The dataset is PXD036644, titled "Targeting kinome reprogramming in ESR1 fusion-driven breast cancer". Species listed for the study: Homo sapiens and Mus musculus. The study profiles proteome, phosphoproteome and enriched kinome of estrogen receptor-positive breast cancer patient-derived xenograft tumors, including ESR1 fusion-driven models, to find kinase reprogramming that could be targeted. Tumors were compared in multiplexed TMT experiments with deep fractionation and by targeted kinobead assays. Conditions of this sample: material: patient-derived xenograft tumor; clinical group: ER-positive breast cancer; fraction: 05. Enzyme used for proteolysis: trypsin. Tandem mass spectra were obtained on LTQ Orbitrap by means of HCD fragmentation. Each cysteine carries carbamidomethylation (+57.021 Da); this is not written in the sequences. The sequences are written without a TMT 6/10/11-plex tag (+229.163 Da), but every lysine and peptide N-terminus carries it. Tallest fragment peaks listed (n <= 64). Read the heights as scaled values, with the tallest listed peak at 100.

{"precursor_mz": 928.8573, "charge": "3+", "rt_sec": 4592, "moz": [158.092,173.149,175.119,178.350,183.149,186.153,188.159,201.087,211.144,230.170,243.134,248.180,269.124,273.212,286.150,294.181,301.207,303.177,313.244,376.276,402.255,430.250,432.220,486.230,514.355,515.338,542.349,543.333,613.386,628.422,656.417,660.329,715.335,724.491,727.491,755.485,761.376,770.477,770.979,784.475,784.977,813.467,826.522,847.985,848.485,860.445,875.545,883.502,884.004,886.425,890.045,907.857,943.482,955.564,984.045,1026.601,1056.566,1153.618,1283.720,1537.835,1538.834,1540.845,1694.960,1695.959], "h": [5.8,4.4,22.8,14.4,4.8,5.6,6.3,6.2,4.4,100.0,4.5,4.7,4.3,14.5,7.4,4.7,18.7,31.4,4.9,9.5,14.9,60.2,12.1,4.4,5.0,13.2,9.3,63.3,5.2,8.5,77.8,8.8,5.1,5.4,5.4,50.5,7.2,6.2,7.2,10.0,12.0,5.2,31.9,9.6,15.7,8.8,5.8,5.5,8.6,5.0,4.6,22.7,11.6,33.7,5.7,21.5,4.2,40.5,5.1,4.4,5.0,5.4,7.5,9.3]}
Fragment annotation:
158.092 → y1-NH3
175.119 → y1
183.149 → PI-CO internal
201.087 → AE internal
211.144 → PI internal
230.170 → intact tag
243.134 → EL internal
273.212 → a1
286.150 → y2-NH3
301.207 → b1
303.177 → y2
402.255 → a2
430.250 → b2
432.220 → y3
515.338 → a3
542.349 → PSK internal
543.333 → b3
613.386 → APSK internal
628.422 → a4
656.417 → b4
660.329 → y5
727.491 → a5
755.485 → b5
761.376 → y6
784.475 → b11++
784.977 → b11++ iso1
826.522 → b6
860.445 → y7
943.482 → y8-CH4SO
955.564 → b7
1026.601 → b8
1056.566 → y17-NH3++
1153.618 → y10-CH4SO
1694.960 → y13-CH4SO
1695.959 → y13-CH4SO iso1
Matches:
#1 AELLVAEAPSKPIM(+15.99)VTVEEQR - confident
Theoretical neutral mass: 2783.5509 Da
Mass error: -0.3 ppm
Cleavages seen: 15 of 20
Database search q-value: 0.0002
Order not shown by the fragments: P9-K11, P12-M14, V17-E18